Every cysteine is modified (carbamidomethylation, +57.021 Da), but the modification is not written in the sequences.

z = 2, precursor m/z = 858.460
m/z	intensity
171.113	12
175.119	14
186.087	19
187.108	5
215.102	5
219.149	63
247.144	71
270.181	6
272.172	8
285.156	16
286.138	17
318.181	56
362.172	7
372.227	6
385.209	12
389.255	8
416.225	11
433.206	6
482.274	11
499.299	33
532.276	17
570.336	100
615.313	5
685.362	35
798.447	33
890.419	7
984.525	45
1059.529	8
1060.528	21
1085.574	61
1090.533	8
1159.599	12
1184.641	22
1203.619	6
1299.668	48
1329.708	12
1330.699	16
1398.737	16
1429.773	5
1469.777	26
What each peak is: y1 +R (175.119) | y4 +PNI (499.299) | y5 +A (570.336) | y6 +D (685.362) | y7 +L (798.447) | y8 +W (984.525) | y9 +T (1085.574) | y10 +V (1184.641) | y11 +D (1299.668) | y12 +V (1398.737) | y13 +A (1469.777) | b2 +FV (247.144) | b3 +A (318.181) | b5 +VD (532.276) | y4-NH3 (482.274) | a2 (219.149) | int(VA) (171.113) | int(VD-CO) (187.108) | int(VD) (215.102) | int(VAV) (270.181) | int(AVD) (286.138) | int(VAVD) (385.209)
Best match: FVAVDVTWLDAPNIR
P(correct): 99%
PTMs: none; Formula: C80H122N20O22; Calculated monoisotopic mass: 1714.9043 Da; Intensity explained: 80%; Bond coverage: 11 of 14; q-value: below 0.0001; Source protein: Sugar ABC transporter, periplasmic sugar-binding protein (SPO0379, Q5LXG2); Residues: 107-121; Organism: Ruegeria pomeroyi; Order not shown by the fragments: F1-V2, P12-I14

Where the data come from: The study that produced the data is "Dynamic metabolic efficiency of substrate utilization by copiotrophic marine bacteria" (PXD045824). The study covers Alteromonas macleodii and Ruegeria pomeroyi DSS-3. The sample: strain: DSS-3; material: cells; medium: acetate. Proteolysis: trypsin. The peptides were measured on Orbitrap Fusion.